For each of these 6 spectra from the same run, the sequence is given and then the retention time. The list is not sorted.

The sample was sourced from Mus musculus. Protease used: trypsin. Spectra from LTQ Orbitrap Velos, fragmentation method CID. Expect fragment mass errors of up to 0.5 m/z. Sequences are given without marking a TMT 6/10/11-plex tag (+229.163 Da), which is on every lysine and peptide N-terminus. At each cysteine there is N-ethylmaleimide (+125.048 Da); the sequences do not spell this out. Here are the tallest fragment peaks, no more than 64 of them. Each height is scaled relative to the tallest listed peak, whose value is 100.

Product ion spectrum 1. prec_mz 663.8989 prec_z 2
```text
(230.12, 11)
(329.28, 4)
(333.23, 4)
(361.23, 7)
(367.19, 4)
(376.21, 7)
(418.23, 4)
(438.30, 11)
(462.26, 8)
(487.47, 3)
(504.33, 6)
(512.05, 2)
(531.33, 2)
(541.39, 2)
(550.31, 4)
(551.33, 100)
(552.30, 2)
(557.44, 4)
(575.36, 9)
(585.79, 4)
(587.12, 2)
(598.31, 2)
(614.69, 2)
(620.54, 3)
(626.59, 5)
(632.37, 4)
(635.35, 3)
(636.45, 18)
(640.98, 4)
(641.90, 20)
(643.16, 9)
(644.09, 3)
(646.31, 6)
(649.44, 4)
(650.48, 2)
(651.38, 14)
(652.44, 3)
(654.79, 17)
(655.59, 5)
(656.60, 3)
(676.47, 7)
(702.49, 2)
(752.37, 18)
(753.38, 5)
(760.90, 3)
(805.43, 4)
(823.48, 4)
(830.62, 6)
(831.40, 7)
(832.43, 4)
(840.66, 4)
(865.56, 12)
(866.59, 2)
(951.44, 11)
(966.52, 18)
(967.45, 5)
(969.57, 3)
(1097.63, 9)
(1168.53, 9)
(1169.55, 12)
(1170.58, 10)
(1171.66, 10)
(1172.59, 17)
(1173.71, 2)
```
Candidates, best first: {"MTLTFQK": 0.99}
Matched peaks:
```text
(230.12, 11) "none"
(329.28, 4) "none"
(333.23, 4) "a1+"
(361.23, 7) "b1+"
(367.19, 4) "none"
(376.21, 7) "y1+"
(418.23, 4) "none"
(438.30, 11) "none"
(462.26, 8) "b2+"
(487.47, 3) "none"
(504.33, 6) "y2+"
(512.05, 2) "none"
(531.33, 2) "none"
(541.39, 2) "none"
(550.31, 4) "none"
(551.33, 100) "none"
(552.30, 2) "none"
(557.44, 4) "b3-H2O+"
(575.36, 9) "b3+"
(585.79, 4) "none"
(587.12, 2) "none"
(598.31, 2) "none"
(614.69, 2) "none"
(620.54, 3) "none"
(626.59, 5) "none"
(632.37, 4) "none"
(635.35, 3) "none"
(636.45, 18) "none"
(640.98, 4) "none"
(641.90, 20) "none"
(643.16, 9) "none"
(644.09, 3) "none"
(646.31, 6) "none"
(649.44, 4) "none"
(650.48, 2) "none"
(651.38, 14) "y3+"
(652.44, 3) "y3+ isotope"
(654.79, 17) "precursor-H2O++"
(655.59, 5) "none"
(656.60, 3) "none"
(676.47, 7) "b4+"
(702.49, 2) "none"
(752.37, 18) "y4+"
(753.38, 5) "y4+ isotope"
(760.90, 3) "none"
(805.43, 4) "b5-H2O+"
(823.48, 4) "b5+"
(830.62, 6) "none"
(831.40, 7) "none"
(832.43, 4) "none"
(840.66, 4) "none"
(865.56, 12) "y5+"
(866.59, 2) "y5+ isotope"
(951.44, 11) "b6+"
(966.52, 18) "y6+"
(967.45, 5) "y6+ isotope"
(969.57, 3) "none"
(1097.63, 9) "none"
(1168.53, 9) "none"
(1169.55, 12) "none"
(1170.58, 10) "none"
(1171.66, 10) "none"
(1172.59, 17) "none"
(1173.71, 2) "none"
```
Retention time: 44.2 min

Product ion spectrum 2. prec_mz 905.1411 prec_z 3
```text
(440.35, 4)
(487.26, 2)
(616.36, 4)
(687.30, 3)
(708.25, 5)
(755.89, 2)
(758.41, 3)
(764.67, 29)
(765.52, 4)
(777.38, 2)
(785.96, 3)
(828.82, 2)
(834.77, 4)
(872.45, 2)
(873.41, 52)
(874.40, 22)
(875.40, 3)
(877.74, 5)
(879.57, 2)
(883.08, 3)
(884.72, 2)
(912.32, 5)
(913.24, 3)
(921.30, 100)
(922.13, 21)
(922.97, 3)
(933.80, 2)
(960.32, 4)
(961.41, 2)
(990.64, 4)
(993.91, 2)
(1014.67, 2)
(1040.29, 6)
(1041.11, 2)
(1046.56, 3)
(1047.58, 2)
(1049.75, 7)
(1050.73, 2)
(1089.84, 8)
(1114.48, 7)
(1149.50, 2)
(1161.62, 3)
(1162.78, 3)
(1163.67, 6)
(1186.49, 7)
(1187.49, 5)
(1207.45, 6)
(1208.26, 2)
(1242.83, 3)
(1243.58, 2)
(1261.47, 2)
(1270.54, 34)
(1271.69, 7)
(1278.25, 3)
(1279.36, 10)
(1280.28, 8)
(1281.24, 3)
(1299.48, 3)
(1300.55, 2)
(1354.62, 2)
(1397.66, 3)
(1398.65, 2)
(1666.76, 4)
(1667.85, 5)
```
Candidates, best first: {"AGEEAADSPELPRDVVNVVFVDR": 0.99}
Matched peaks:
```text
(440.35, 4) "none"
(487.26, 2) "b3+"
(616.36, 4) "b4+"
(687.30, 3) "b5+"
(708.25, 5) "none"
(755.89, 2) "none"
(758.41, 3) "b6+"
(764.67, 29) "y13++"
(765.52, 4) "none"
(777.38, 2) "none"
(785.96, 3) "none"
(828.82, 2) "none"
(834.77, 4) "none"
(872.45, 2) "none"
(873.41, 52) "b7+"
(874.40, 22) "b7+ isotope"
(875.40, 3) "none"
(877.74, 5) "none"
(879.57, 2) "none"
(883.08, 3) "none"
(884.72, 2) "none"
(912.32, 5) "none"
(913.24, 3) "none"
(921.30, 100) "y16++"
(922.13, 21) "none"
(922.97, 3) "none"
(933.80, 2) "none"
(960.32, 4) "b8+"
(961.41, 2) "b8+ isotope"
(990.64, 4) "b17++"
(993.91, 2) "none"
(1014.67, 2) "none"
(1040.29, 6) "none"
(1041.11, 2) "none"
(1046.56, 3) "y9+"
(1047.58, 2) "y9+ isotope"
(1049.75, 7) "y19++"
(1050.73, 2) "none"
(1089.84, 8) "none"
(1114.48, 7) "none"
(1149.50, 2) "none"
(1161.62, 3) "y10+"
(1162.78, 3) "none"
(1163.67, 6) "none"
(1186.49, 7) "b10+"
(1187.49, 5) "b10+ isotope"
(1207.45, 6) "none"
(1208.26, 2) "none"
(1242.83, 3) "none"
(1243.58, 2) "none"
(1261.47, 2) "none"
(1270.54, 34) "b22++"
(1271.69, 7) "none"
(1278.25, 3) "none"
(1279.36, 10) "none"
(1280.28, 8) "none"
(1281.24, 3) "none"
(1299.48, 3) "b11+"
(1300.55, 2) "b11+ isotope"
(1354.62, 2) "none"
(1397.66, 3) "none"
(1398.65, 2) "none"
(1666.76, 4) "none"
(1667.85, 5) "b14+"
```
Retention time: 81.4 min

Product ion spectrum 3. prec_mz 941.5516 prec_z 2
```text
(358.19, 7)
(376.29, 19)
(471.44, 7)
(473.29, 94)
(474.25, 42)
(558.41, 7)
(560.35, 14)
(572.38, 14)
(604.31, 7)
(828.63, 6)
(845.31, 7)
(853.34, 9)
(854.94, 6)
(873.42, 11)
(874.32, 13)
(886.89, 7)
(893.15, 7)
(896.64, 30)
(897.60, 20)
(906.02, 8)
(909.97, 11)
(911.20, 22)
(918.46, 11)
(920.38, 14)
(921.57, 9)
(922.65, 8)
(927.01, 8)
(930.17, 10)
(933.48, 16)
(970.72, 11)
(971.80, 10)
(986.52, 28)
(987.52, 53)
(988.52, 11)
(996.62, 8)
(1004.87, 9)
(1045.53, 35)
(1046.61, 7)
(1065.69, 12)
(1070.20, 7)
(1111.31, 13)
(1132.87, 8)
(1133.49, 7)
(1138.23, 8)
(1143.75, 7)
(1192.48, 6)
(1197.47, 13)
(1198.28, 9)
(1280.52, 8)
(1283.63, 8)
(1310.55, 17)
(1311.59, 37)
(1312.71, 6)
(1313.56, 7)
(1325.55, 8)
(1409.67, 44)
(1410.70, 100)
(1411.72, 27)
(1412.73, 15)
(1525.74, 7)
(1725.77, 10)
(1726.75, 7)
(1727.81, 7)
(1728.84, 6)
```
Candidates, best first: {"QLSSCLPNIVPK": 0.99}
Matched peaks:
```text
(358.19, 7) "none"
(376.29, 19) "y1+"
(471.44, 7) "b2+"
(473.29, 94) "y2+"
(474.25, 42) "none"
(558.41, 7) "b3+"
(560.35, 14) "none"
(572.38, 14) "y3+"
(604.31, 7) "none"
(828.63, 6) "none"
(845.31, 7) "a5+"
(853.34, 9) "none"
(854.94, 6) "none"
(873.42, 11) "b5+"
(874.32, 13) "none"
(886.89, 7) "none"
(893.15, 7) "none"
(896.64, 30) "y6+"
(897.60, 20) "y6+ isotope"
(906.02, 8) "none"
(909.97, 11) "none"
(911.20, 22) "none"
(918.46, 11) "none"
(920.38, 14) "none"
(921.57, 9) "none"
(922.65, 8) "none"
(927.01, 8) "none"
(930.17, 10) "none"
(933.48, 16) "precursor-NH3++"
(970.72, 11) "none"
(971.80, 10) "none"
(986.52, 28) "b6+"
(987.52, 53) "none"
(988.52, 11) "none"
(996.62, 8) "none"
(1004.87, 9) "none"
(1045.53, 35) "none"
(1046.61, 7) "none"
(1065.69, 12) "none"
(1070.20, 7) "none"
(1111.31, 13) "none"
(1132.87, 8) "none"
(1133.49, 7) "none"
(1138.23, 8) "none"
(1143.75, 7) "none"
(1192.48, 6) "none"
(1197.47, 13) "b8+"
(1198.28, 9) "b8+ isotope"
(1280.52, 8) "none"
(1283.63, 8) "none"
(1310.55, 17) "b9+"
(1311.59, 37) "none"
(1312.71, 6) "none"
(1313.56, 7) "none"
(1325.55, 8) "none"
(1409.67, 44) "b10+"
(1410.70, 100) "none"
(1411.72, 27) "y10+"
(1412.73, 15) "y10+ isotope"
(1525.74, 7) "none"
(1725.77, 10) "none"
(1726.75, 7) "none"
(1727.81, 7) "none"
(1728.84, 6) "none"
```
Retention time: 87.3 min

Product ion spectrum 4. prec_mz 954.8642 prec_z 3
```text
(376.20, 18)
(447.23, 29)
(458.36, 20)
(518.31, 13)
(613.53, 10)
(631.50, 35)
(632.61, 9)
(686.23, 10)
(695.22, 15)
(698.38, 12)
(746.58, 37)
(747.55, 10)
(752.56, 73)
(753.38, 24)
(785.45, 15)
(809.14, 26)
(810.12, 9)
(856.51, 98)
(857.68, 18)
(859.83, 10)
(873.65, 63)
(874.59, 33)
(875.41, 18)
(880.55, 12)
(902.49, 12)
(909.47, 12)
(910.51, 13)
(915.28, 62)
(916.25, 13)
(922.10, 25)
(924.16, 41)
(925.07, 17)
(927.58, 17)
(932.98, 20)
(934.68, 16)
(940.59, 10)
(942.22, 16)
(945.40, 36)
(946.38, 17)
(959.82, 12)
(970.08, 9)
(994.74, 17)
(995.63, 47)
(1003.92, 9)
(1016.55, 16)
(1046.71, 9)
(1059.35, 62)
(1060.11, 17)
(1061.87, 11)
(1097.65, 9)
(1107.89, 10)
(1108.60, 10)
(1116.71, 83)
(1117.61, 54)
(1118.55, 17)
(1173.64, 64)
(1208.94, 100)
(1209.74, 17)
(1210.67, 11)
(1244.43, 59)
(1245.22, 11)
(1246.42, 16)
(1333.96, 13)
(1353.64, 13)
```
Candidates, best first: {"KHELMQYDLETAAQDLAAK": 0.99}
Matched peaks:
```text
(376.20, 18) "y1+"
(447.23, 29) "y2+"
(458.36, 20) "none"
(518.31, 13) "y3+"
(613.53, 10) "b6++ or y4-H2O+"
(631.50, 35) "y4+"
(632.61, 9) "y4+ isotope"
(686.23, 10) "none"
(695.22, 15) "none"
(698.38, 12) "none"
(746.58, 37) "y5+"
(747.55, 10) "y5+ isotope"
(752.56, 73) "b8++"
(753.38, 24) "none"
(785.45, 15) "none"
(809.14, 26) "b9++"
(810.12, 9) "none"
(856.51, 98) "none"
(857.68, 18) "none"
(859.83, 10) "none"
(873.65, 63) "b10++"
(874.59, 33) "none"
(875.41, 18) "none"
(880.55, 12) "none"
(902.49, 12) "none"
(909.47, 12) "none"
(910.51, 13) "none"
(915.28, 62) "none"
(916.25, 13) "none"
(922.10, 25) "none"
(924.16, 41) "b11++"
(925.07, 17) "none"
(927.58, 17) "y7-H2O+"
(932.98, 20) "none"
(934.68, 16) "none"
(940.59, 10) "none"
(942.22, 16) "none"
(945.40, 36) "y7+"
(946.38, 17) "y7+ isotope"
(959.82, 12) "b12++"
(970.08, 9) "none"
(994.74, 17) "none"
(995.63, 47) "none"
(1003.92, 9) "none"
(1016.55, 16) "y8+"
(1046.71, 9) "none"
(1059.35, 62) "b14++"
(1060.11, 17) "none"
(1061.87, 11) "none"
(1097.65, 9) "b5+"
(1107.89, 10) "none"
(1108.60, 10) "none"
(1116.71, 83) "b15++"
(1117.61, 54) "none"
(1118.55, 17) "none"
(1173.64, 64) "none"
(1208.94, 100) "b17++"
(1209.74, 17) "none"
(1210.67, 11) "none"
(1244.43, 59) "b18++"
(1245.22, 11) "none"
(1246.42, 16) "none"
(1333.96, 13) "none"
(1353.64, 13) "none"
```
Retention time: 63.4 min

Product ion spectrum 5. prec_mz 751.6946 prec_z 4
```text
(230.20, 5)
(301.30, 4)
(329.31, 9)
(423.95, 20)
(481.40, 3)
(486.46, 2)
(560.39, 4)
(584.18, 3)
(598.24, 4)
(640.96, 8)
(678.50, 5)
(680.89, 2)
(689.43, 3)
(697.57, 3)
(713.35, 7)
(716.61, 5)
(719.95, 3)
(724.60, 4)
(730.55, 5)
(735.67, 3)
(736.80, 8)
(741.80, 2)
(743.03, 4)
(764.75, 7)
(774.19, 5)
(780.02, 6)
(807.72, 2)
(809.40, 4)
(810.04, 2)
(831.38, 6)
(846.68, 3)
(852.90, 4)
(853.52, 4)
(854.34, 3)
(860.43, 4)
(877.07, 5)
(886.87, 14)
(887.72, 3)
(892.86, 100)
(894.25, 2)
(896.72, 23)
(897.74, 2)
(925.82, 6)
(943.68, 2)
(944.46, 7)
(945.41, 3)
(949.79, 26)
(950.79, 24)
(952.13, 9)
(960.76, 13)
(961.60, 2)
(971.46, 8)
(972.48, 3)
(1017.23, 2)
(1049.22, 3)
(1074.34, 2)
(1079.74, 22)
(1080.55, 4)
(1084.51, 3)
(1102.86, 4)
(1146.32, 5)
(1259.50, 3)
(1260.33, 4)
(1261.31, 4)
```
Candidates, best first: {"VPSAESGGGLQSSAVKEDLKK": 0.99}
Matched peaks:
```text
(230.20, 5) "none"
(301.30, 4) "a1+"
(329.31, 9) "b1+"
(423.95, 20) "y3++"
(481.40, 3) "none"
(486.46, 2) "none"
(560.39, 4) "none"
(584.18, 3) "b4+"
(598.24, 4) "none"
(640.96, 8) "y11+++"
(678.50, 5) "none"
(680.89, 2) "none"
(689.43, 3) "none"
(697.57, 3) "none"
(713.35, 7) "b5+"
(716.61, 5) "none"
(719.95, 3) "none"
(724.60, 4) "none"
(730.55, 5) "none"
(735.67, 3) "none"
(736.80, 8) "none"
(741.80, 2) "none"
(743.03, 4) "none"
(764.75, 7) "none"
(774.19, 5) "none"
(780.02, 6) "none"
(807.72, 2) "none"
(809.40, 4) "none"
(810.04, 2) "none"
(831.38, 6) "none"
(846.68, 3) "y3+"
(852.90, 4) "none"
(853.52, 4) "none"
(854.34, 3) "none"
(860.43, 4) "none"
(877.07, 5) "none"
(886.87, 14) "y20-H2O+++ or y20-NH3+++"
(887.72, 3) "none"
(892.86, 100) "y20+++"
(894.25, 2) "none"
(896.72, 23) "y10++"
(897.74, 2) "none"
(925.82, 6) "none"
(943.68, 2) "none"
(944.46, 7) "none"
(945.41, 3) "none"
(949.79, 26) "none"
(950.79, 24) "none"
(952.13, 9) "none"
(960.76, 13) "y11++"
(961.60, 2) "none"
(971.46, 8) "b9+"
(972.48, 3) "b9+ isotope"
(1017.23, 2) "y12++"
(1049.22, 3) "none"
(1074.34, 2) "y14++"
(1079.74, 22) "b18++"
(1080.55, 4) "none"
(1084.51, 3) "b10+"
(1102.86, 4) "y15++"
(1146.32, 5) "y16++"
(1259.50, 3) "none"
(1260.33, 4) "none"
(1261.31, 4) "none"
```
Retention time: 36.0 min

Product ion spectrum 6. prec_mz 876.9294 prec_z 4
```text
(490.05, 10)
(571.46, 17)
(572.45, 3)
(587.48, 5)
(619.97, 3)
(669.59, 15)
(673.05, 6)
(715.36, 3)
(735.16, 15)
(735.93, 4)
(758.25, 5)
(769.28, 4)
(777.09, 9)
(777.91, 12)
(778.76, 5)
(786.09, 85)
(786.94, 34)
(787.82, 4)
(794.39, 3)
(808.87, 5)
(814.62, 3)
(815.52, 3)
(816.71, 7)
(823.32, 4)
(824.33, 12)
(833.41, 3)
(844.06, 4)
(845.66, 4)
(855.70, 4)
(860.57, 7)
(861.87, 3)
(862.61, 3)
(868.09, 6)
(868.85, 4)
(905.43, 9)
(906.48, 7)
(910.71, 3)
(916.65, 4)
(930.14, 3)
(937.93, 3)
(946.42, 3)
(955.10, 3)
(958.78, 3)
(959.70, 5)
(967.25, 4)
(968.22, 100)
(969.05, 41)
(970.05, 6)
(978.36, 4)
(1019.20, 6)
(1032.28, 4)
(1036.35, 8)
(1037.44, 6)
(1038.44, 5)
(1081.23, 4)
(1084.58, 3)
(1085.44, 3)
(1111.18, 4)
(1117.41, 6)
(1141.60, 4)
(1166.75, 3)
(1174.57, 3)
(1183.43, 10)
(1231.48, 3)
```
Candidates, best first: {"YKVEYPVMYSTDPENGHMFNCIQR": 0.99}
Matched peaks:
```text
(490.05, 10) "b4++"
(571.46, 17) "b5++"
(572.45, 3) "none"
(587.48, 5) "none"
(619.97, 3) "none"
(669.59, 15) "b7++"
(673.05, 6) "none"
(715.36, 3) "none"
(735.16, 15) "b8++"
(735.93, 4) "none"
(758.25, 5) "y5+"
(769.28, 4) "none"
(777.09, 9) "y12-H2O++ or y12-NH3++"
(777.91, 12) "none"
(778.76, 5) "none"
(786.09, 85) "y12++"
(786.94, 34) "none"
(787.82, 4) "none"
(794.39, 3) "none"
(808.87, 5) "none"
(814.62, 3) "none"
(815.52, 3) "none"
(816.71, 7) "none"
(823.32, 4) "none"
(824.33, 12) "none"
(833.41, 3) "none"
(844.06, 4) "none"
(845.66, 4) "none"
(855.70, 4) "none"
(860.57, 7) "none"
(861.87, 3) "none"
(862.61, 3) "none"
(868.09, 6) "none"
(868.85, 4) "none"
(905.43, 9) "y6+"
(906.48, 7) "none"
(910.71, 3) "none"
(916.65, 4) "none"
(930.14, 3) "none"
(937.93, 3) "none"
(946.42, 3) "none"
(955.10, 3) "none"
(958.78, 3) "none"
(959.70, 5) "none"
(967.25, 4) "none"
(968.22, 100) "b12++"
(969.05, 41) "none"
(970.05, 6) "none"
(978.36, 4) "none"
(1019.20, 6) "none"
(1032.28, 4) "none"
(1036.35, 8) "y7+"
(1037.44, 6) "y7+ isotope"
(1038.44, 5) "none"
(1081.23, 4) "none"
(1084.58, 3) "none"
(1085.44, 3) "none"
(1111.18, 4) "none"
(1117.41, 6) "none"
(1141.60, 4) "b5+"
(1166.75, 3) "none"
(1174.57, 3) "none"
(1183.43, 10) "none"
(1231.48, 3) "none"
```
Retention time: 68.3 min